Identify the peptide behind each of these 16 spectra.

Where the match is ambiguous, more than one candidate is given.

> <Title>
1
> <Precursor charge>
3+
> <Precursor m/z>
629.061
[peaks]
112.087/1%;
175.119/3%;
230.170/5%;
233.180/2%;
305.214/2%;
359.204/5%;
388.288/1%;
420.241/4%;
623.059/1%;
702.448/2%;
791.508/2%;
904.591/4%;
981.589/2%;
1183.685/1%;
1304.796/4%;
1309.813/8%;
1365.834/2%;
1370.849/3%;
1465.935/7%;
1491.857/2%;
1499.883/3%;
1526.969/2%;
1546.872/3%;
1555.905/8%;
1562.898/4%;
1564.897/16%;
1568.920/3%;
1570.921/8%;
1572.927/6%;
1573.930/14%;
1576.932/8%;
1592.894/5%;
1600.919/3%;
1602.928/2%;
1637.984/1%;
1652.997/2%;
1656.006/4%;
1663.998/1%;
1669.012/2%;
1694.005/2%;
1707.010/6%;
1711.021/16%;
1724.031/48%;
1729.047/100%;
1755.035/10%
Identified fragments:
- immonium R-NH3, 112.087
- y1, 175.119
- whole tag, 305.214
- y3, 359.204
- b1, 420.241
- p-H2O+++, 623.059
- y4, 791.508
- y5, 904.591
- b3, 981.589
- y7, 1465.935
- b5, 1526.969
Putative IDs:
* [+304.2071]-DK[+304.2071]EIK[+304.2071]PSR - fairly high, 90%

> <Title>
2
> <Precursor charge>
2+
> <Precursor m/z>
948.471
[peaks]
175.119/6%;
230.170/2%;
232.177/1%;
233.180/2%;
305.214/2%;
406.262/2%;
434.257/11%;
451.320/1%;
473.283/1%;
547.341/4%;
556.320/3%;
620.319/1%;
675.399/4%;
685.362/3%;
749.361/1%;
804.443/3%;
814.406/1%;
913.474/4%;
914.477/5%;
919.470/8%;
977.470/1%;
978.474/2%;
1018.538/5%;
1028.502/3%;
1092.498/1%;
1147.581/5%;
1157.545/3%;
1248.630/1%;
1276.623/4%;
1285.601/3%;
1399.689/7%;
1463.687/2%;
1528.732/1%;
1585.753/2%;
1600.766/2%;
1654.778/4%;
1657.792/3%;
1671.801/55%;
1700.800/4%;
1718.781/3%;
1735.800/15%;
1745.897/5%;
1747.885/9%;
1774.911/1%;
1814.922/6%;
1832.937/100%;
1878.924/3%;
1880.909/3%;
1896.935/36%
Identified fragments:
- y1, 175.119
- whole tag, 305.214
- a1, 406.262
- b1, 434.257
- y4, 473.283
- b2, 547.341
- y5-CH4SO, 556.320
- y5, 620.319
- b3, 675.399
- y6-CH4SO, 685.362
- y6, 749.361
- b4, 804.443
- y7-CH4SO, 814.406
- y8-CH4SO, 913.474
- b5, 919.470
- y8, 977.470
- b6, 1018.538
- y9-CH4SO, 1028.502
- y9, 1092.498
- b7, 1147.581
- y10-CH4SO, 1157.545
- a8, 1248.630
- b8, 1276.623
- y11-CH4SO, 1285.601
Putative IDs:
* [+304.2071]-ELQEDVEEM[+15.9949]QAVR - high, 99%

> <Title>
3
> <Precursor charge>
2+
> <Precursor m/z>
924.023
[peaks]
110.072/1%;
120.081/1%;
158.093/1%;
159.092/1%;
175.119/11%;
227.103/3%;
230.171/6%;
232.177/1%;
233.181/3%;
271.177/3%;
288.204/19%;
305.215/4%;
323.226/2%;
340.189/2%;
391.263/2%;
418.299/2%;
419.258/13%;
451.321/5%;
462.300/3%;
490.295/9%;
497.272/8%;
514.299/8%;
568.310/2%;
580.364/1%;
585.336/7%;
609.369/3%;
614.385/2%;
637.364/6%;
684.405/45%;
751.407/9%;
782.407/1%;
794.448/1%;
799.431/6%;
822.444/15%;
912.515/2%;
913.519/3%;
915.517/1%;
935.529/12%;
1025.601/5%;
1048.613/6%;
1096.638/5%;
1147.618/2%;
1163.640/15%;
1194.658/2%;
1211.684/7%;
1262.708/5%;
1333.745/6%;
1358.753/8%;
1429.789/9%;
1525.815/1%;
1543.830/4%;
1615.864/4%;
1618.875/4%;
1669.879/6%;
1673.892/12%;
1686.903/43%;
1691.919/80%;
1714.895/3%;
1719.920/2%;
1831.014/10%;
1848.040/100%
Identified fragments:
- immonium F, 120.081
- y1-NH3, 158.093
- y1, 175.119
- int. PE, 227.103
- y2-NH3, 271.177
- y2, 288.204
- whole tag, 305.215
- int. PEI, 340.189
- a1, 391.263
- b1, 419.258
- a2, 462.300
- b2, 490.295
- y4-NH3, 497.272
- y4, 514.299
- y5-NH3, 568.310
- y5, 585.336
- a3, 609.369
- b3, 637.364
- y6, 684.405
- b4, 751.407
- y7-NH3, 782.407
- a5, 794.448
- y7, 799.431
- b5, 822.444
- y8, 912.515
- p-NH3++, 915.517
- b6, 935.529
- y9, 1025.601
- b7, 1048.613
- y10, 1096.638
- b8, 1163.640
- b9, 1262.708
- b10, 1333.745
Putative IDs:
* [+304.2071]-NAFNALLDVAPEIR - high, 99%

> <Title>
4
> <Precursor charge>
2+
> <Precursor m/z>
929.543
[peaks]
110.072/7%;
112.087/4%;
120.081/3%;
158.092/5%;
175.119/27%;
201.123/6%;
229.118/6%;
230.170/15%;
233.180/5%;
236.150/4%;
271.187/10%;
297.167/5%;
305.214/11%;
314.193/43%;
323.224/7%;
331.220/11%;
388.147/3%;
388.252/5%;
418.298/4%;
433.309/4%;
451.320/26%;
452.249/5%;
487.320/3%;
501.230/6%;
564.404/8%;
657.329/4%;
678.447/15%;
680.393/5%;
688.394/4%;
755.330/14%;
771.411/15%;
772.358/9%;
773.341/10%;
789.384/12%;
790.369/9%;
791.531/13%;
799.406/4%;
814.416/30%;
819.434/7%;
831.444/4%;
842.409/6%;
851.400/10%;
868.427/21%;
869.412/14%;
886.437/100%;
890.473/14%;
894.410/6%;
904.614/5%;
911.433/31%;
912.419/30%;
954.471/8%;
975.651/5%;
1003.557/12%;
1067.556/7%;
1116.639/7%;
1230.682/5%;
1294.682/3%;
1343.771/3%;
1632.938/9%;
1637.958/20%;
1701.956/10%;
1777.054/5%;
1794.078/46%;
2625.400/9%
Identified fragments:
- whole tag, 305.214
- y1-H2O, 433.309
- y1, 451.320
- b1, 452.249
- b2-CH4SO, 487.320
- y2, 564.404
- y3, 678.447
- b4-CH4SO, 688.394
- y4, 791.531
- b5-CH4SO, 819.434
- b6-CH4SO, 890.473
- y5, 904.614
- b6, 954.471
- y6, 975.651
- b7-CH4SO, 1003.557
- b7, 1067.556
- b8-CH4SO, 1116.639
- b9-CH4SO, 1230.682
- b9, 1294.682
- b10-CH4SO, 1343.771
Putative IDs:
* [+304.2071]-M[+15.9949]VSNMAIINIK[+304.2071] - fairly high, 90%

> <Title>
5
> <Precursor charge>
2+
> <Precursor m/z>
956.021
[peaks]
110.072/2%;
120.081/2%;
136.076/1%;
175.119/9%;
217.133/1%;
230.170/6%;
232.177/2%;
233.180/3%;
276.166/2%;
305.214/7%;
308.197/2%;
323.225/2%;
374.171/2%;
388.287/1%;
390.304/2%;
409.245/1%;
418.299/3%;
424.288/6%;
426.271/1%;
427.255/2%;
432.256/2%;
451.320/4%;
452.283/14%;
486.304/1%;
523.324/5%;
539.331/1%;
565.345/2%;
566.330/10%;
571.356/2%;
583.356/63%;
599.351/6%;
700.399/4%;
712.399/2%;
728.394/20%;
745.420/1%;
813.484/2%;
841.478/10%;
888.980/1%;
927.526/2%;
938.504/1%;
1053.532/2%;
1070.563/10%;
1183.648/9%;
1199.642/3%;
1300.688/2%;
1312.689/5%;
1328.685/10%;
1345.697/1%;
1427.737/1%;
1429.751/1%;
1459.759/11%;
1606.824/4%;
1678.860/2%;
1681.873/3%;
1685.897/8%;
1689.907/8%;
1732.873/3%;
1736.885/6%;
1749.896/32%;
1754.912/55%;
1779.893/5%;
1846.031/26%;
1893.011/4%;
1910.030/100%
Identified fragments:
- immonium F, 120.081
- y1, 175.119
- y2, 276.166
- whole tag, 305.214
- int. PPI, 308.197
- int. PFE, 374.171
- int. PPIT, 409.245
- a1, 424.288
- b1, 452.283
- y4, 486.304
- y5-H2O, 565.345
- y5-NH3, 566.330
- a2, 571.356
- y5, 583.356
- b2, 599.351
- a3, 700.399
- y6, 712.399
- b3, 728.394
- a4, 813.484
- b4, 841.478
- y9-NH3, 1053.532
- y9, 1070.563
- y10, 1183.648
- b7, 1199.642
- a8, 1300.688
- y11, 1312.689
- b8, 1328.685
- y12, 1459.759
Putative IDs:
* [+304.2071]-FFEINPFEPPITR - high, 99%

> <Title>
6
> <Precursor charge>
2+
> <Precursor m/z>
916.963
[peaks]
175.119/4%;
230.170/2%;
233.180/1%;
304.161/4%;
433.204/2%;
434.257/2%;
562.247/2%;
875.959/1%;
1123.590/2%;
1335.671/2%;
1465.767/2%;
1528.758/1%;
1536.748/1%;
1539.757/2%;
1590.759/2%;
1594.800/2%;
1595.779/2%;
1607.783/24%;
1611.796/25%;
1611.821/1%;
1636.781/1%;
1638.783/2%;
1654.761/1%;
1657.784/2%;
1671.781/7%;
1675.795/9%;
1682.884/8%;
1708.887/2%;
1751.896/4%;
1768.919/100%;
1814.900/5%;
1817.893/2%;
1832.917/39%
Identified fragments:
- y1, 175.119
- y2, 304.161
- y3, 433.204
- b1, 434.257
- y4, 562.247
- y6, 1123.590
- y8-CH4SO, 1335.671
- b7-CH4SO, 1465.767
- b8-CH4SO, 1594.800
- p, 1832.917
Putative IDs:
* [+304.2071]-EM[+15.9949]EK[+304.2071]EEEER - fairly high, 90%

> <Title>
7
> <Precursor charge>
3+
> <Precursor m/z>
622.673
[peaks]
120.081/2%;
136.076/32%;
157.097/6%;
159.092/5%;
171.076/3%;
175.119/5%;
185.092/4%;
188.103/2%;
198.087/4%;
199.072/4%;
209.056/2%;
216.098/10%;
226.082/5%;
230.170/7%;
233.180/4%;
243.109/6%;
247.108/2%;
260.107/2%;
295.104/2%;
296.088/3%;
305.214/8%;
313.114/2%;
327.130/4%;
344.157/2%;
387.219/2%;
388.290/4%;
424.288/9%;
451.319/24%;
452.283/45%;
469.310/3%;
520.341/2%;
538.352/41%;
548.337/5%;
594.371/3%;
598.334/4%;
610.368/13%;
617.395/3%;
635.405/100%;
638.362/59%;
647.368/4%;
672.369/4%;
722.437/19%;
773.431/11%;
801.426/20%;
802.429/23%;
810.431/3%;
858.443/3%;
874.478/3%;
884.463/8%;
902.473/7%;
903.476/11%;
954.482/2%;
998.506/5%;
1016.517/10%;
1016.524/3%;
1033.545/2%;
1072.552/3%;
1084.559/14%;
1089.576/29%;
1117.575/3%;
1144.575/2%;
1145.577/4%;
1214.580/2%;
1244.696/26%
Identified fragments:
- immonium F, 120.081
- immonium Y, 136.076
- int. SP-CO, 157.097
- immonium W, 159.092
- int. SP, 185.092
- int. TN-CO, 188.103
- int. TN-H2O, 198.087
- int. TN, 216.098
- int. NQ, 243.109
- whole tag, 305.214
- int. TNQ, 344.157
- a1, 424.288
- y1, 451.319
- b1, 452.283
- y2-H2O, 520.341
- y2, 538.352
- a2, 610.368
- y3-H2O, 617.395
- y3, 635.405
- b2, 638.362
- y4, 722.437
- a3, 773.431
- b3, 801.426
- a4, 874.478
- b4-H2O, 884.463
- b4, 902.473
- b5-H2O, 998.506
- b5, 1016.517
- b6, 1144.575
- b7-NH3, 1214.580
Putative IDs:
* [+304.2071]-FWYTNQSPSK[+304.2071] - high, 99%

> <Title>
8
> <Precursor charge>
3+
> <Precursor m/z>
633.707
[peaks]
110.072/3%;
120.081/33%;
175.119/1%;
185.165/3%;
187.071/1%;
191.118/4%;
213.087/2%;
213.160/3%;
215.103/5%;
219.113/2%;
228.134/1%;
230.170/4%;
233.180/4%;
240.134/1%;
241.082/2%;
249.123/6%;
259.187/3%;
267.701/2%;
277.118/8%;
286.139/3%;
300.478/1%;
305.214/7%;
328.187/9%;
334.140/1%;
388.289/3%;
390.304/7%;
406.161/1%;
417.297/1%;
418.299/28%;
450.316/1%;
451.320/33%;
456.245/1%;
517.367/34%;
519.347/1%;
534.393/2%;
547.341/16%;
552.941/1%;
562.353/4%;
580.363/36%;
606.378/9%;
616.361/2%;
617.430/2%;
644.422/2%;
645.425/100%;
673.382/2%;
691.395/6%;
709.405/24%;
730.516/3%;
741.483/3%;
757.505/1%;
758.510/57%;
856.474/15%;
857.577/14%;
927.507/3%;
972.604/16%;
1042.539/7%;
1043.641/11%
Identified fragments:
- immonium F, 120.081
- int. LV-CO, 185.165
- int. DA, 187.071
- int. AF-CO, 191.118
- int. LV, 213.160
- int. VD, 215.103
- int. AF, 219.113
- int. VQ, 228.134
- int. FE-CO, 249.123
- int. FE, 277.118
- int. VDA, 286.139
- whole tag, 305.214
- int. LVD, 328.187
- int. DAF, 334.140
- a1, 390.304
- int. FEE, 406.161
- b1, 418.299
- y1, 451.320
- int. QLVD, 456.245
- b2, 517.367
- y2-H2O, 562.353
- y2, 580.363
- a3, 617.430
- b3, 645.425
- y3-H2O, 691.395
- y3, 709.405
- a4, 730.516
- b4-NH3, 741.483
- b4, 758.510
- y4, 856.474
- b5, 857.577
- y5, 927.507
- b6, 972.604
- y6, 1042.539
- b7, 1043.641
Putative IDs:
* [+304.2071]-LVQLVDAFEEK[+304.2071] - high, 99%

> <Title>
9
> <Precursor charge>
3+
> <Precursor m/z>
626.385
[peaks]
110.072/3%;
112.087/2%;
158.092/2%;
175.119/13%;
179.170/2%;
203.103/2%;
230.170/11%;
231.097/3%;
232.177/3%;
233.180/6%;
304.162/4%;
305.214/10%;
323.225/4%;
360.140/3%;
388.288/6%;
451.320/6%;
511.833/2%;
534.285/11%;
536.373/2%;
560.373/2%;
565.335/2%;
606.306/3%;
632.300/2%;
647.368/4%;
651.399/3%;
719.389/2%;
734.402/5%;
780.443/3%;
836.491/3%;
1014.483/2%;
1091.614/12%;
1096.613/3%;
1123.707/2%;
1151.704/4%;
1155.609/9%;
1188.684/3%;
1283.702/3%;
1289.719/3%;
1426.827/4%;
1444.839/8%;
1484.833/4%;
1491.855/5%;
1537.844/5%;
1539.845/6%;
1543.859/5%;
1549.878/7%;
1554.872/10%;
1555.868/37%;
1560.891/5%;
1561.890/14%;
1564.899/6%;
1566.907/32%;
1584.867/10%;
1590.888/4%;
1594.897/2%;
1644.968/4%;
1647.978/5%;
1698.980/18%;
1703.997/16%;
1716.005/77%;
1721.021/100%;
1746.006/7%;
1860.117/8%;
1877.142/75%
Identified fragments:
- immonium R-NH3, 112.087
- whole tag, 305.214
- y1, 451.320
- b3++, 511.833
- a4, 1123.707
- b4, 1151.704
- b6, 1426.827
- p, 1877.142
Putative IDs:
* [+304.2071]-RK[+304.2071]EEFQK[+304.2071] - fairly high, 90%

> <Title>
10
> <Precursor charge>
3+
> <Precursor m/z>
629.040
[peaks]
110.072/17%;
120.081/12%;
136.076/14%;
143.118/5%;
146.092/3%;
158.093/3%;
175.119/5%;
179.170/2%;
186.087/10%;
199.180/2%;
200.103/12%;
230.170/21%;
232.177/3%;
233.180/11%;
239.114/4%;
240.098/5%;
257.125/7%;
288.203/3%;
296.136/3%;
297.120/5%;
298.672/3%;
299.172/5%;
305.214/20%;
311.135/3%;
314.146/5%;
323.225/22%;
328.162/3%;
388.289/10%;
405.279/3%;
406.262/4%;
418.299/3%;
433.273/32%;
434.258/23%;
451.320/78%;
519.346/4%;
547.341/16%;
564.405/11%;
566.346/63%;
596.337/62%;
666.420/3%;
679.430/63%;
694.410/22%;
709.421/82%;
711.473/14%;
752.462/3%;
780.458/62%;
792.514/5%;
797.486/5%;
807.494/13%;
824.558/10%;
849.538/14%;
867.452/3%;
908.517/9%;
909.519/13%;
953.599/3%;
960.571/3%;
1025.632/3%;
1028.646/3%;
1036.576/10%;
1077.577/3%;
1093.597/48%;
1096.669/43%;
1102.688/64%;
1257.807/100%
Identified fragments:
- immonium Y, 136.076
- int. QG-CO, 158.093
- int. QG, 186.087
- int. AQ, 200.103
- int. QQ, 257.125
- int. QGI, 299.172
- whole tag, 305.214
- int. QQG, 314.146
- int. AQQ, 328.162
- a1, 405.279
- b1, 433.273
- y1, 451.320
- y2, 566.346
- b2, 596.337
- y3, 679.430
- b3, 709.421
- a4, 752.462
- b4, 780.458
- y4, 792.514
- y5, 849.538
- b5, 908.517
- y6-NH3, 960.571
- b6, 1036.576
- b7, 1093.597
Putative IDs:
* [+304.2071]-QYLAQQGIIDK[+304.2071] - high, 99%

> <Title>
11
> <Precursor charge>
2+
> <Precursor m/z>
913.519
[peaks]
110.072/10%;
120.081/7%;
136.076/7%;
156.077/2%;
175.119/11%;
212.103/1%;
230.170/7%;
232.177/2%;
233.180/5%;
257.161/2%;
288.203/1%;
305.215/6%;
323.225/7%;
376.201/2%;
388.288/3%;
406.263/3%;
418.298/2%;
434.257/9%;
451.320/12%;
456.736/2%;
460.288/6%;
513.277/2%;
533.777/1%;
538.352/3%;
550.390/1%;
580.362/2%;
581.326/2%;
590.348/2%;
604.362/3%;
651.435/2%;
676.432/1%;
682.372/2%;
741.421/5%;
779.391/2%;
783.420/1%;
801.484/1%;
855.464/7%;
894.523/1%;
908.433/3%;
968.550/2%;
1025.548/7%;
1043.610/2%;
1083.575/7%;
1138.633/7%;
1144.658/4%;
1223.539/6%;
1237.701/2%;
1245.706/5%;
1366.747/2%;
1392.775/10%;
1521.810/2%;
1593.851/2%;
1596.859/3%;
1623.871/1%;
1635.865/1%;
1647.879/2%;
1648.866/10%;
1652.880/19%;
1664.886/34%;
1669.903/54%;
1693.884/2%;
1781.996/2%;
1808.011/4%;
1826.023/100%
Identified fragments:
- immonium F, 120.081
- y1, 175.119
- y2-NH3, 257.161
- whole tag, 305.215
- a1, 406.263
- b1, 434.257
- y4, 460.288
- b2, 581.326
- b3, 682.372
- b4, 783.420
- y7, 801.484
- b6, 1025.548
- y9, 1043.610
- b7, 1138.633
- y10, 1144.658
- b8, 1237.701
- y11, 1245.706
- b9, 1366.747
- y12, 1392.775
- p, 1826.023
Putative IDs:
* [+304.2071]-EFTTELIVESVVR - high, 99%

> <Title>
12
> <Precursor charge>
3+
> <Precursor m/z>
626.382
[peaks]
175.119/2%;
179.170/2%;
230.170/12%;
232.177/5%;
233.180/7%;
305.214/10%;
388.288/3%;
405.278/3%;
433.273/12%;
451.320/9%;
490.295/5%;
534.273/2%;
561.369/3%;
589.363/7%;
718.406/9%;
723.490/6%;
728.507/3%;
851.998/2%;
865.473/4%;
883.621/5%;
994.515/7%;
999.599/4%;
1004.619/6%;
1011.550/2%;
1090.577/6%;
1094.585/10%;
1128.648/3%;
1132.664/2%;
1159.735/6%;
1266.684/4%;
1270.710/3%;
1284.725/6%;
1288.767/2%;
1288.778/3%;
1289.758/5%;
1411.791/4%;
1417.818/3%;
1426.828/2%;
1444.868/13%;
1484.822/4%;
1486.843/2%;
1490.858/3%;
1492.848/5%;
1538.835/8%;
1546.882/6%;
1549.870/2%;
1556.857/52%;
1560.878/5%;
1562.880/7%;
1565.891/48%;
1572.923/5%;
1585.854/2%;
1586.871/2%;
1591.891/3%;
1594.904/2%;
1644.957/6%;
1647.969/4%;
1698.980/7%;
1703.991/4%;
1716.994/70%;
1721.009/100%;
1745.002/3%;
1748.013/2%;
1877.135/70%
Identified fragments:
- whole tag, 305.214
- a1, 405.278
- b1, 433.273
- y1, 451.320
- b2, 490.295
- a3, 561.369
- b3, 589.363
- b4, 718.406
- b5, 865.473
- y2, 883.621
- b6, 994.515
- y4, 1159.735
- y5, 1288.778
- b7, 1426.828
- y7, 1444.868
- p, 1877.135
Putative IDs:
* [+304.2071]-QGVEFEK[+304.2071]K[+304.2071] - fairly high, 90%

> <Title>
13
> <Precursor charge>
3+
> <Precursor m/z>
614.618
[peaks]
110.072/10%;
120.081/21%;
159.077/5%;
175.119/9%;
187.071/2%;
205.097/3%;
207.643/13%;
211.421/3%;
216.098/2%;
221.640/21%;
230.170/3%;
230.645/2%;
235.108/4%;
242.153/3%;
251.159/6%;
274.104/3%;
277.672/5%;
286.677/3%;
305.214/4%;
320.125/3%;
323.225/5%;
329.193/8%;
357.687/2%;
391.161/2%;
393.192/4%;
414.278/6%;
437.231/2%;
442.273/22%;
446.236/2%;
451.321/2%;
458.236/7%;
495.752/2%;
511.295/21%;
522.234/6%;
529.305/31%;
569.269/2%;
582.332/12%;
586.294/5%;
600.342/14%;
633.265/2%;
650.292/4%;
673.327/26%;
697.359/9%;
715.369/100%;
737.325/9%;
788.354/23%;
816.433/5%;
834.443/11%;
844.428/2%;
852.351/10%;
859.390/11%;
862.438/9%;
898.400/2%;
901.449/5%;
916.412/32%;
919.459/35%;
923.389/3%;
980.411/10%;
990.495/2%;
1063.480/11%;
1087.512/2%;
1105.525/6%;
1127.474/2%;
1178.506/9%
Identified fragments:
- immonium H, 110.072
- immonium F, 120.081
- int. SA, 159.077
- y1, 175.119
- int. AD, 187.071
- int. FG, 205.097
- int. SQ, 216.098
- b1++, 221.640
- int. SAD, 274.104
- whole tag, 305.214
- int. DFG, 320.125
- y3-CH4SO, 329.193
- int. ADFG, 391.161
- y3, 393.192
- a1, 414.278
- b1, 442.273
- y4-CH4SO, 458.236
- b7++, 495.752
- b2-H2O, 511.295
- y4, 522.234
- b2, 529.305
- b3-H2O, 582.332
- y5-CH4SO, 586.294
- b3, 600.342
- y5-NH3, 633.265
- y5, 650.292
- y6-CH4SO, 673.327
- b4-H2O, 697.359
- b4, 715.369
- y6, 737.325
- y7-CH4SO, 788.354
- a5, 834.443
- b5-H2O, 844.428
- y7, 852.351
- y8-CH4SO, 859.390
- b5, 862.438
- b6-H2O, 901.449
- y9-CH4SO, 916.412
- b6, 919.459
- y8, 923.389
- y9, 980.411
- b7, 990.495
- y10-CH4SO, 1063.480
- b8-H2O, 1087.512
- b8, 1105.525
- y10, 1127.474
- y11-CH4SO, 1178.506
Putative IDs:
* [+304.2071]-HSADFGADSQEAM[+15.9949]R - high, 99%

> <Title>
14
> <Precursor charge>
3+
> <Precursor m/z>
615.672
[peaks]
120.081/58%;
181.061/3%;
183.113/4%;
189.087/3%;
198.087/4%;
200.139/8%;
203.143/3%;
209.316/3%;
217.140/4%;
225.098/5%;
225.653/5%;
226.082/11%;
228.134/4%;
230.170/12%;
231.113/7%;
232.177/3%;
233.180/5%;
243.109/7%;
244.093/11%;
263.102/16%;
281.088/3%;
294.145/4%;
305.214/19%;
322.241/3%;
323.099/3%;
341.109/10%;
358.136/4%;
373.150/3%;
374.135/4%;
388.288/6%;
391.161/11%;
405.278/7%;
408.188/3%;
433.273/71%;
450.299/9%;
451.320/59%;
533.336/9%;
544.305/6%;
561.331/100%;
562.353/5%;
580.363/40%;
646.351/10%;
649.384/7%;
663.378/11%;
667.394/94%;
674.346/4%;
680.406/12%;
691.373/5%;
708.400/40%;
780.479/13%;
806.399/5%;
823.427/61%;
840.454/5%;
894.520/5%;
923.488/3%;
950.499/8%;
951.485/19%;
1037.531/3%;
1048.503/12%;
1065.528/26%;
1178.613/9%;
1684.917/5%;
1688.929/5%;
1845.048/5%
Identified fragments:
- immonium F, 120.081
- int. NL-CO, 200.139
- int. NL, 228.134
- int. QN, 243.109
- int. DQ, 244.093
- int. FD, 263.102
- whole tag, 305.214
- int. DQN, 358.136
- int. QFD, 391.161
- a1, 405.278
- b1, 433.273
- y1, 451.320
- a2, 533.336
- b2-NH3, 544.305
- b2, 561.331
- y2-H2O, 562.353
- y2, 580.363
- y3-H2O, 649.384
- y3, 667.394
- a3, 680.406
- b3-NH3, 691.373
- b3, 708.400
- y4, 780.479
- b4-NH3, 806.399
- b4, 823.427
- y5, 894.520
- a5, 923.488
- b5, 951.485
- a6, 1037.531
- b6-NH3, 1048.503
- b6, 1065.528
- b7, 1178.613
Putative IDs:
* [+304.2071]-QQFDQNLSEK[+304.2071] - high, 99%

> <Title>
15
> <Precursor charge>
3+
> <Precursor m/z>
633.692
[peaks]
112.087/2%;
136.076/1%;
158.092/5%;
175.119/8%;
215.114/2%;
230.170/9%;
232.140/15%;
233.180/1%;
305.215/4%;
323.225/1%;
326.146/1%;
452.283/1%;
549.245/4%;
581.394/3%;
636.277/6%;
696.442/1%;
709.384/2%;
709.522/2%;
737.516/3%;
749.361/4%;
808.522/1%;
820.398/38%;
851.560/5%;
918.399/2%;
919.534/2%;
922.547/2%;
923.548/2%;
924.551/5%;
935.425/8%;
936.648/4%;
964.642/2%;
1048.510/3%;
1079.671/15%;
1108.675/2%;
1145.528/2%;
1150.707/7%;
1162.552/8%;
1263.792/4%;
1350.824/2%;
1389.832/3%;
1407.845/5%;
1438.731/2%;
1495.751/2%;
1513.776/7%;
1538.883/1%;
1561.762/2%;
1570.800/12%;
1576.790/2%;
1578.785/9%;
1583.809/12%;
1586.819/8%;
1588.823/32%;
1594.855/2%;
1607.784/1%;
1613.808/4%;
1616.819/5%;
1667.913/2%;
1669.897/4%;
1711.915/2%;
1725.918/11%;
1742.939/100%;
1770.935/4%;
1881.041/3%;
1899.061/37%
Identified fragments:
- immonium R-NH3, 112.087
- y1-NH3, 158.092
- y1, 175.119
- y2-NH3, 215.114
- y2, 232.140
- whole tag, 305.215
- y5, 549.245
- y6, 636.277
- a1, 709.522
- b1, 737.516
- y7, 749.361
- y8, 820.398
- b2, 851.560
- y9-NH3, 918.399
- y9, 935.425
- a3, 936.648
- b3, 964.642
- y10, 1048.510
- b4, 1079.671
- y11-NH3, 1145.528
- b5, 1150.707
- y11, 1162.552
- b6, 1263.792
- b7, 1350.824
- b8-H2O, 1389.832
- b8, 1407.845
- b9, 1538.883
- p, 1899.061
Putative IDs:
* [+304.2071]-K[+304.2071]NIDALSGMEGR - high, 99%

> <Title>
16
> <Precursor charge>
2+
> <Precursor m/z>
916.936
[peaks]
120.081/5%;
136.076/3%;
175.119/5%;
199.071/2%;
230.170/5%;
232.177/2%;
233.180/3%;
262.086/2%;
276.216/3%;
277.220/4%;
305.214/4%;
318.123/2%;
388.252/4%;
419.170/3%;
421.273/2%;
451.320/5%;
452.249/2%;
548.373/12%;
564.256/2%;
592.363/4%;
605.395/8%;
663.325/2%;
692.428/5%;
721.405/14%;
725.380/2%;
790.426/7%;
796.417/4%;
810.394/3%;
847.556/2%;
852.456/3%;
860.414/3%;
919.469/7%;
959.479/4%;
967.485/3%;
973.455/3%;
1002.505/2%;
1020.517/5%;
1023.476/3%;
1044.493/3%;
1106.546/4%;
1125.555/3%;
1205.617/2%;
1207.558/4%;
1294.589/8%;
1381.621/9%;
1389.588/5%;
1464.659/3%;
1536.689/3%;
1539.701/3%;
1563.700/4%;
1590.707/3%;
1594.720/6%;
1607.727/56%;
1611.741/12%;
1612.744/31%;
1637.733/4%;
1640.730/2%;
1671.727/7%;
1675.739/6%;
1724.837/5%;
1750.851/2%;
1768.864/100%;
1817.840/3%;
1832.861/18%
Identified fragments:
- immonium F, 120.081
- immonium Y, 136.076
- y1, 175.119
- whole tag, 305.214
- y2-NH3, 318.123
- y3-NH3, 419.170
- b1, 452.249
- y4, 564.256
- y5, 663.325
- b4-CH4SO, 725.380
- b5-CH4SO, 796.417
- y6, 810.394
- b5, 860.414
- b6-CH4SO, 959.479
- y7, 973.455
- b6, 1023.476
- y8, 1044.493
- b7-CH4SO, 1106.546
- b8-CH4SO, 1205.617
- y9, 1207.558
- y10, 1294.589
- y11, 1381.621
- b11-H2O, 1640.730
- p, 1832.861
Putative IDs:
* [+304.2071]-M[+15.9949]SSYAYFVQTC[+57.0215]R - fairly high, 90%

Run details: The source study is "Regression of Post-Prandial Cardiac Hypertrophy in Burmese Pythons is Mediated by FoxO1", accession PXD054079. Organism: Python bivittatus. The protein sample was treated with trypsin for digestion. The instrument was Q Exactive HF-X. Where isotope peaks gave a fragment's charge, it was converted to its singly charged m/z.